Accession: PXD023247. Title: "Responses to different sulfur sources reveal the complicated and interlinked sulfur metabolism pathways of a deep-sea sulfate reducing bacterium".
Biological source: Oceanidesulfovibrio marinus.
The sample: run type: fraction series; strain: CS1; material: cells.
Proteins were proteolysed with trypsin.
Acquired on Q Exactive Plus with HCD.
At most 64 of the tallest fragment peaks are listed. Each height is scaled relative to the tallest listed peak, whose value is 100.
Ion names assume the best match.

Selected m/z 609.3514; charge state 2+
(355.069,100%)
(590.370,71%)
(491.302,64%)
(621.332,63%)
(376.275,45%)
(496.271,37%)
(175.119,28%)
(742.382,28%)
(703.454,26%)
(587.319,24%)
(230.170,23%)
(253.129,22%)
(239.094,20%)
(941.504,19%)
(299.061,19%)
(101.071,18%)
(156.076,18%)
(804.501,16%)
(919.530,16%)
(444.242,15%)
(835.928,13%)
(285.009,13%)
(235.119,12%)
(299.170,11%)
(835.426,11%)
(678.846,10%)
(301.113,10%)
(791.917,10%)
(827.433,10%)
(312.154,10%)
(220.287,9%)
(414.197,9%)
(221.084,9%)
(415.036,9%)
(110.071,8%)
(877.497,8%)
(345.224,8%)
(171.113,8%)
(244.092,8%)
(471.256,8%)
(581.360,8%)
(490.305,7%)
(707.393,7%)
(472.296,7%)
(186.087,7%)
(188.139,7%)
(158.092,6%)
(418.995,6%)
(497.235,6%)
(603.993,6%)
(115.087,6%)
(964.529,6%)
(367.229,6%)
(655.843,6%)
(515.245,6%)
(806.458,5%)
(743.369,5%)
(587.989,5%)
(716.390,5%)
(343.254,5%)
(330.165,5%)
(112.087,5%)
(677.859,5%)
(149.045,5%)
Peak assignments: 376.28 y1 +K[+229.1629], 491.30 y2 +D, 590.37 y3 +V, 703.45 y4 +L, 804.50 y5 +T, 919.53 y6 +D, 171.11 b2 +LG, 299.17 b3 +Q, 414.20 b4 +D, 515.25 b5 +T, 497.24 b5-H2O, 301.11 int. GQD, 312.15 int. DTL-H2O, 330.17 int. DTL, 101.07 Q immonium, 230.17 tag ion
Best hit: LGQDTLVDK[+229.1629] - secure
Mass error: +1.3 ppm; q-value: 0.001; Protein's organism: Oceanidesulfovibrio marinus; Residues the ladder does not order: L1-G2